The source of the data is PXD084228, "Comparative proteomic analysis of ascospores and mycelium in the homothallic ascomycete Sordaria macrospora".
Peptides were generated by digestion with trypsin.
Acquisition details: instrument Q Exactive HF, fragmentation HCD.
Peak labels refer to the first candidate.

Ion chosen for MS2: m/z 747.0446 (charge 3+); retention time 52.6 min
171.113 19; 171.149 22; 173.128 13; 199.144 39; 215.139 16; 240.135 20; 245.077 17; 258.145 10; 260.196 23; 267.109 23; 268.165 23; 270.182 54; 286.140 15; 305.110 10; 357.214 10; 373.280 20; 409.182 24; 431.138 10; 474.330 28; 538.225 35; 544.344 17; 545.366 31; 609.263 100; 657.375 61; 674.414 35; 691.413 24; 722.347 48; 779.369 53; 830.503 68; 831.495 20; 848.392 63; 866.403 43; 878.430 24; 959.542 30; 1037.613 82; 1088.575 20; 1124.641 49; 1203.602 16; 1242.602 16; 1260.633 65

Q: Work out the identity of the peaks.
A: y2+ 260.196; y3+ 373.280; y4+ 474.330; y5+ 545.366; y6+ 674.414; y8+ 830.503; y9+ 959.542; y10+ 1088.575; y11+ 1203.602; y12+ 1260.633; b2+ 267.109; b4+ 409.182; b5+ 538.225; b6+ 609.263; b7+ 722.347; b8+ 779.369; b9+ 866.403; y6-NH3+ 657.375; y12-H2O+ 1242.602; b9-H2O+ 848.392; internal LG 171.113; internal TL 215.139; internal LGS-H2O 240.135; internal DE 245.077; internal LGS 258.145; internal LGD 286.140; internal GDEE 431.138

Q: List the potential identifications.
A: HEAAEALGSLGDEEGVEATLLK 99%

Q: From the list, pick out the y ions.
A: y2, y3, y4, y5, y6, y8, y9, y10, y11 and y12.